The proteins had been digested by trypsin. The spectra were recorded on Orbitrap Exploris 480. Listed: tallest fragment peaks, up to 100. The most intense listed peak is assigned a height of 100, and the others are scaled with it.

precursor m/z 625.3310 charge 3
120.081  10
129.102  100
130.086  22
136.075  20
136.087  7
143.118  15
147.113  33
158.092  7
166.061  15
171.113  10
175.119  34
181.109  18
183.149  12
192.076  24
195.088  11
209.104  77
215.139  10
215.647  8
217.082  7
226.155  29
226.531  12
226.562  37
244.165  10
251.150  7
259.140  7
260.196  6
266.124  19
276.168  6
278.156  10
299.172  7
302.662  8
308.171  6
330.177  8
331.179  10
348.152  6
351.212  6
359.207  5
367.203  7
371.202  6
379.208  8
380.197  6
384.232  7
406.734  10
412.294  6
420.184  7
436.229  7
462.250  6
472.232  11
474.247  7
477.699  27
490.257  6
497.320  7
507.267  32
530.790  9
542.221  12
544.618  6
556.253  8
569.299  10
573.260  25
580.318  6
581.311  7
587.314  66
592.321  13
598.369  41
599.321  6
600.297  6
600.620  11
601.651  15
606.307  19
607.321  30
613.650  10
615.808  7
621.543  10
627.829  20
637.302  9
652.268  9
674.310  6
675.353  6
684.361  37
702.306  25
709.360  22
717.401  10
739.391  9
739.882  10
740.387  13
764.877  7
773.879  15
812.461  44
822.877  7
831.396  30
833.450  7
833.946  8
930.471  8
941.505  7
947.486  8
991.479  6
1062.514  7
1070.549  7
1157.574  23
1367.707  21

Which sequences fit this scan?
  AHGLQPLSEEPKPGAGGTK, probability 99%

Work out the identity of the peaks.
y1 at 147.11, y6 at 490.26, y7 at 587.31, y9 at 812.46, y9^2 at 406.73, y10 at 941.51, y11 at 1070.55, y12 at 1157.57, y14 at 1367.71, y14^2 at 684.36, y17^2 at 833.45, y18^3 at 601.65, b2 at 209.10, b3 at 266.12, b4 at 379.21, b5 at 507.27, b6^2 at 302.66, b7 at 717.40, b7^2 at 359.21, b10 at 1062.51, y1-H2O at 129.10, y1-NH3 at 130.09, y7-H2O at 569.30, y10-H2O^2 at 462.25, y14-H2O^2 at 675.35, y15-H2O^2 at 739.39, y15-NH3^2 at 739.88, a2 at 181.11, a4 at 351.21, internal GLQ at 299.17, internal HGL at 308.17, internal HGLQ at 436.23, y15-NH3^2 13C at 740.39, y17^2 13C at 833.95